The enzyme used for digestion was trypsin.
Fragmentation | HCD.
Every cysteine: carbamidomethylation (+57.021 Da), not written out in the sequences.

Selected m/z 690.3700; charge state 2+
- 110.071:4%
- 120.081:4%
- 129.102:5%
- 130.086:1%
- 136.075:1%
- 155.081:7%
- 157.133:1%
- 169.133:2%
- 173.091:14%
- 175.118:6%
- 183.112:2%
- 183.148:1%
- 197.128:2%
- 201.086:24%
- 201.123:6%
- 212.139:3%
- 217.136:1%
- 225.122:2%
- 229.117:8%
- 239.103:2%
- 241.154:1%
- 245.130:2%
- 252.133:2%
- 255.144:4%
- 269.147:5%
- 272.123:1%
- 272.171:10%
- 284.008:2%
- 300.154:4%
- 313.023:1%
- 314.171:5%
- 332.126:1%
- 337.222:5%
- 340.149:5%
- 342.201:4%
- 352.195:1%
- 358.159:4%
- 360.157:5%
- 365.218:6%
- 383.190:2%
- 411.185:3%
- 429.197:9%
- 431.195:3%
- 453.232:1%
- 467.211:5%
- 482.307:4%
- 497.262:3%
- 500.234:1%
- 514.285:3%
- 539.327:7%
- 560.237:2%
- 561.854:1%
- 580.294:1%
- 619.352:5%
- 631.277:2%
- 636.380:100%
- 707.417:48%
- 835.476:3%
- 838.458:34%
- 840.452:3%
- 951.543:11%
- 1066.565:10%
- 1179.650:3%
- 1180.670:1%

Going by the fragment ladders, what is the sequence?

Precursor m/z = 690.3700, charge = 2+, neutral mass = 1378.725 Da.

The y series is read from the C-terminus and starts from water plus a proton (19.018):
y1 175.118: +156.100 = R
y2 272.171: +97.053 = P
y4 482.307: +210.136 = perhaps L/I + P (order unknown)
y5 539.327: +57.020 = G
y6 636.380: +97.053 = P
y7 707.417: +71.037 = A
y8 838.458: +131.041 = M
y9 951.543: +113.085 = L/I
y10 1066.565: +115.022 = D
y11 1179.650: +113.085 = L/I
Step from the final y ion to the whole peptide (MH+): 200.08 = perhaps A + E (order unknown)

b ions, from the N-terminus, starting at a proton (1.007):
b2 201.086: +200.079 = perhaps A + E (order unknown)
b3 314.171: +113.085 = L/I
b4 429.197: +115.026 = D

So far the sequence reads [gap 200.079]LDLMAPG[gap 210.136]PR, with masses in place of the unread parts. Mass does not tell L from I, so L stands for either.

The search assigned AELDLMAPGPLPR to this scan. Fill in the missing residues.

200.079: AE, 200.080 by calculation
210.136: PL, 210.137 by calculation
The peptide's calculated mass is 1378.728 Da.

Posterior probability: 99%
Assignments: 155.081 is internal PG, 173.091 is a2, 175.118 is y1, 201.086 is b2, 201.123 is internal LD-CO, 217.136 is internal LM-CO, 229.117 is internal LD, 245.130 is internal LM, 252.133 is internal PGP, 255.144 is y2-NH3, 272.171 is y2, 314.171 is b3, 340.149 is internal ELD-H2O, 342.201 is internal LDL, 358.159 is internal ELD, 360.157 is internal DLM, 365.218 is internal PGPL, 411.185 is b4-H2O, 429.197 is b4, 431.195 is internal DLMA, 482.307 is y4, 539.327 is y5, 619.352 is y6-NH3, 636.380 is y6, 707.417 is y7, 838.458 is y8, 951.543 is y9, 1066.565 is y10, 1179.650 is y11